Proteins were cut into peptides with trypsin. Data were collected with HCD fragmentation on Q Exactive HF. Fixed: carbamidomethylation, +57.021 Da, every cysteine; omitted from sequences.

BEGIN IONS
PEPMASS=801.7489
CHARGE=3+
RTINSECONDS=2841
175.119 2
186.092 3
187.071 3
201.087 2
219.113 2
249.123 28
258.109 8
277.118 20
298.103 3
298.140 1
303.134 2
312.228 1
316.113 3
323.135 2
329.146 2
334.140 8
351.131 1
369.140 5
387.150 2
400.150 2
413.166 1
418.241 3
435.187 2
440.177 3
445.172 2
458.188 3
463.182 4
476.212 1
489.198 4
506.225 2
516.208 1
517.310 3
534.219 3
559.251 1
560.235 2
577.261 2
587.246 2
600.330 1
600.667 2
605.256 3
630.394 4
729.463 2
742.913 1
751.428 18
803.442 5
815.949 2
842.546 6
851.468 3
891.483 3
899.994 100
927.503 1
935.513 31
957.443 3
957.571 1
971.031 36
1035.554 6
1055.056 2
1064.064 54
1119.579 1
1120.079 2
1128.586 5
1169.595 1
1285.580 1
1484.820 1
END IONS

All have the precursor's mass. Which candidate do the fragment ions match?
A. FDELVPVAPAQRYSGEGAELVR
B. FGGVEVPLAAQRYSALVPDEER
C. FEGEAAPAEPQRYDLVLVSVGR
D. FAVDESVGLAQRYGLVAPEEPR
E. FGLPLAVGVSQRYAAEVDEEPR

Candidate C. Looking at matched b and y ions, we get 2 for A, 2 for B, 21 for C, 3 for D and 2 for E.

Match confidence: 0.99
Assignments:
175.119  y1
418.241  y4
517.310  y5
630.394  y6
729.463  y7
842.546  y8
957.571  y9
751.428  y13 2+
815.949  y14 2+
851.468  y15 2+
899.994  y16 2+
935.513  y17 2+
971.031  y18 2+
1035.554  y19 2+
1064.064  y20 2+
1128.586  y21 2+
277.118  b2
334.140  b3
463.182  b4
534.219  b5
605.256  b6
1484.820  y13-NH3
742.913  y13-NH3 2+
891.483  y16-NH3 2+
1055.056  y20-H2O 2+
1119.579  y21-H2O 2+
1120.079  y21-NH3 2+
445.172  b4-H2O
516.208  b5-H2O
587.246  b6-H2O
249.123  a2
435.187  a4
506.225  a5
577.261  a6
187.071  int(EG)
201.087  int(EA)
258.109  int(GEA)
298.103  int(EGE-H2O)
298.140  int(PAE)
312.228  int(VLV)
316.113  int(EGE)
329.146  int(GEAA)
387.150  int(EGEA)